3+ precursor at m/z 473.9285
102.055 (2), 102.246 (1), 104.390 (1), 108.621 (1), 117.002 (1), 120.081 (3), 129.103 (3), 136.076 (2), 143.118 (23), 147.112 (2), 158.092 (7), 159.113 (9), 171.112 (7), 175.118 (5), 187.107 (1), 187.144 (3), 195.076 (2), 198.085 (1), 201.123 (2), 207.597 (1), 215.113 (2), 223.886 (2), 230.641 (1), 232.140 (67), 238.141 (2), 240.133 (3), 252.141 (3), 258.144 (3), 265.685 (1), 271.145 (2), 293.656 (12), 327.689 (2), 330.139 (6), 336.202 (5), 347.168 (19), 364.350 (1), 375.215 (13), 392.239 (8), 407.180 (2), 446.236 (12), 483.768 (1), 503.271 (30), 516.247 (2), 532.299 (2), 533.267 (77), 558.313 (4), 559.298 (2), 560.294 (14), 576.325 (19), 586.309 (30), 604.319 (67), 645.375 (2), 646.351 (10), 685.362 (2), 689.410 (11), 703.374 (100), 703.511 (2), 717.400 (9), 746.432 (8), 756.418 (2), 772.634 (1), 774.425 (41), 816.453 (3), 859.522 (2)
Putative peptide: RFAQTIGISVDGR 0.99
Mods: none; Precursor mass error: +0.5 ppm; Share of listed intensity explained: 88%; Protein match: 60S ribosomal protein L13 (BJF96_g9689, A0A2J8E699); Position in protein: 88-100; Order not shown by the fragments: R1-A3
Peak assignments:
102.055 2 ?
102.246 1 ?
104.390 1 ?
108.621 1 ?
117.002 1 ?
120.081 3 immonium F
129.103 3 ?
136.076 2 ?
143.118 23 IG-CO internal
147.112 2 ?
158.092 7 y1-NH3
159.113 9 SV-CO internal
171.112 7 IG internal
175.118 5 y1
187.107 1 SV internal
187.144 3 ?
195.076 2 ?
198.085 1 ?
201.123 2 IS internal
207.597 1 ?
215.113 2 y2-NH3
223.886 2 ?
230.641 1 ?
232.140 67 y2
238.141 2 ?
240.133 3 GIS-H2O internal
252.141 3 b4^2+
258.144 3 GIS internal
265.685 1 ?
271.145 2 ?
293.656 12 b5-H2O^2+
327.689 2 ?
330.139 6 y3-NH3
336.202 5 ?
347.168 19 y3
364.350 1 ?
375.215 13 b3
392.239 8 ?
407.180 2 ?
446.236 12 y4
483.768 1 ?
503.271 30 b4
516.247 2 ?
532.299 2 ?
533.267 77 y5
558.313 4 ?
559.298 2 ?
560.294 14 ?
576.325 19 a5
586.309 30 b5-H2O
604.319 67 b5
645.375 2 ?
646.351 10 y6
685.362 2 y7-H2O
689.410 11 a6
703.374 100 y7
703.511 2 ?
717.400 9 b6
746.432 8 a7
756.418 2 b7-H2O
772.634 1 ?
774.425 41 b7
816.453 3 y8
859.522 2 ?

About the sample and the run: Species of origin: Verticillium dahliae JR2. Cleaved with trypsin. Spectra were acquired on Q Exactive HF. These are deconvoluted peaks, so an ion of higher charge, the precursor included, can appear at its 1+ m/z.